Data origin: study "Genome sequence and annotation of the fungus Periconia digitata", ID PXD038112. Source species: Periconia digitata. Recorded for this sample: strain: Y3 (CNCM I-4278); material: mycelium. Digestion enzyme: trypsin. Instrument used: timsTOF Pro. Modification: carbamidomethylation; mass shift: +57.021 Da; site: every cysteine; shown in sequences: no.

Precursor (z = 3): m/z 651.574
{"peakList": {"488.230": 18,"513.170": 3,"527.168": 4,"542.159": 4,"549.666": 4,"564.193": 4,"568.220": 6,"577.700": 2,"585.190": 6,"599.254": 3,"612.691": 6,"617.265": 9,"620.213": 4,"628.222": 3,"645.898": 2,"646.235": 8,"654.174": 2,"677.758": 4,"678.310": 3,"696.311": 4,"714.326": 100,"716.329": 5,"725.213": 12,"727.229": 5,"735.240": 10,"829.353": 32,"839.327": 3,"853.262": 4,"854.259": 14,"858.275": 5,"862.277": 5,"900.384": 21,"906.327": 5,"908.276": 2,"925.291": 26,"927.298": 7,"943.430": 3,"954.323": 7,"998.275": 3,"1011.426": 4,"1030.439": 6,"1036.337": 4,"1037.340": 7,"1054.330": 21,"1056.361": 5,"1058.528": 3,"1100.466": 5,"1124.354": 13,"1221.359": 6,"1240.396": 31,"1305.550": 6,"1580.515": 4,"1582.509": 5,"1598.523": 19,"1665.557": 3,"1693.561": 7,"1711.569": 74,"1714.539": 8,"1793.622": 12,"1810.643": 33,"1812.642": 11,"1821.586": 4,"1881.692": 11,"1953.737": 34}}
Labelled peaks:
y4 488.230
internal PEPED 568.220
y5-H2O 599.254
y5 617.265
precursor-NH3+++ 645.898
y6-H2O 696.311
y6 714.326
y7 829.353
b8 853.262
y8 900.384
y9-H2O 1011.426
y10 1100.466
b11 1124.354
b12-H2O 1221.359
y14-NH3 1580.515
y15-H2O 1693.561
y15 1711.569
y16-NH3 1793.622
y16 1810.643
y17 1881.692
Likeliest peptide: AAVNEDAEAEADPEPEDK plus an iron(III) ion in place of three protons (+52.911 Da), site not determined (40%)
Observed mass: 1951.700 Da